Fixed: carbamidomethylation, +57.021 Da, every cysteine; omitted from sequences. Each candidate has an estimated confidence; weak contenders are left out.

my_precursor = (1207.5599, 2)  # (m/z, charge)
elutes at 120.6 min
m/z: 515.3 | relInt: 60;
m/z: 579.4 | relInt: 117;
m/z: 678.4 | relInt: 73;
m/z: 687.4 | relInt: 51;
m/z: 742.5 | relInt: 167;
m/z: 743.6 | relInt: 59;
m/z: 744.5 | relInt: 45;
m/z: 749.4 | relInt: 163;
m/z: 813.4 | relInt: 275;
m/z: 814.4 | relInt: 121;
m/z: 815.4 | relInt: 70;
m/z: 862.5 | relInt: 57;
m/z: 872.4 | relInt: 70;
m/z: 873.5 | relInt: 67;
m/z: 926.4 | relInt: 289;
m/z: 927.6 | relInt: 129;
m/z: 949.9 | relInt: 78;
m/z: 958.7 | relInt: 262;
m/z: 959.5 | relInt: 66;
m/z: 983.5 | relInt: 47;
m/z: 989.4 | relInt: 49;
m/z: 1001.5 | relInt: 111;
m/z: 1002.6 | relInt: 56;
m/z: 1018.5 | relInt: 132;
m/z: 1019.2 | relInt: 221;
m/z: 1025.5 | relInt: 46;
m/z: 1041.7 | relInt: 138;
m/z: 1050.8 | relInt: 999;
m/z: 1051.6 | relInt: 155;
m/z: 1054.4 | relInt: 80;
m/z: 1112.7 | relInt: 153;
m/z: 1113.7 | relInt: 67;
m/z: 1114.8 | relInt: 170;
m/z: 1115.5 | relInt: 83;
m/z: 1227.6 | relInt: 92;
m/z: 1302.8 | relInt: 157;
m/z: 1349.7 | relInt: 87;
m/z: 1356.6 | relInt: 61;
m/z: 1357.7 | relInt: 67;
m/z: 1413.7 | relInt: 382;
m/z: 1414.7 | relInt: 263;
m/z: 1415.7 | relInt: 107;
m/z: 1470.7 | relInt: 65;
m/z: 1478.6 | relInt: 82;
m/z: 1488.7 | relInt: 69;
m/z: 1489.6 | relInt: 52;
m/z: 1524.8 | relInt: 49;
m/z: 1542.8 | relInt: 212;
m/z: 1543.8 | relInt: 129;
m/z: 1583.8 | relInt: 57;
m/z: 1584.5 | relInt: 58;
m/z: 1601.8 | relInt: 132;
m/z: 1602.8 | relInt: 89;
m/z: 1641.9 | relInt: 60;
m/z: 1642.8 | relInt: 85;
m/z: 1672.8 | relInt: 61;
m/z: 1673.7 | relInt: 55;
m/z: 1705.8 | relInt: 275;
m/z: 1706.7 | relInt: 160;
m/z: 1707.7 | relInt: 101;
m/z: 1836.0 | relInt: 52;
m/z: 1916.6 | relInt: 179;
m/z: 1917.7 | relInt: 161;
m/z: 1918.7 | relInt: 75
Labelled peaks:
mz,ion
579.4,y5
742.5,y6 +Y
813.4,y7 +A
926.4,y8 +I
1025.5,y9 +V
1112.7,y10 +S
1227.6,y11 +D
1356.6,y12 +E
1413.7,y13 +G
1542.8,y14 +E
1705.8,y15 +Y
958.7,y17++ +PI
1050.8,y19++ +PS
1114.8,y21++ +GA
872.4,b9
1001.5,b10 +E
1488.7,b15
1601.8,b16 +I
1672.8,b17 +A
1836.0,b18 +Y
1524.8,y14-H2O
1041.7,y19-H2O++
983.5,b10-H2O
1470.7,b15-H2O
1583.8,b16-H2O
743.6,y6 isotope
814.4,y7 isotope
927.6,y8 isotope
1002.6,b10 isotope
1113.7,y10 isotope
1414.7,y13 isotope
1489.6,b15 isotope
1543.8,y14 isotope
1602.8,b16 isotope
1673.7,b17 isotope
1706.7,y15 isotope
Putative IDs:
1. GEGAPSPIYEGEDSVIAYM[Oxidation]LDGK, 0.99
Modified residues: oxidation on M19
Theoretical neutral mass: 2413.0995 Da
Precursor mass error: +2.4 ppm
Bonds covered: 14 of 22
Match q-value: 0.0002
Precursor neutral mass: 2413.105 Da
Order not fixed by the main ion series: G1-E2, G3-A4, P5-S6, P7-I8, M19-K23

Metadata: Proteolysis: trypsin. Fragmentation mode: CID. Expect fragment mass errors of up to 0.5 m/z.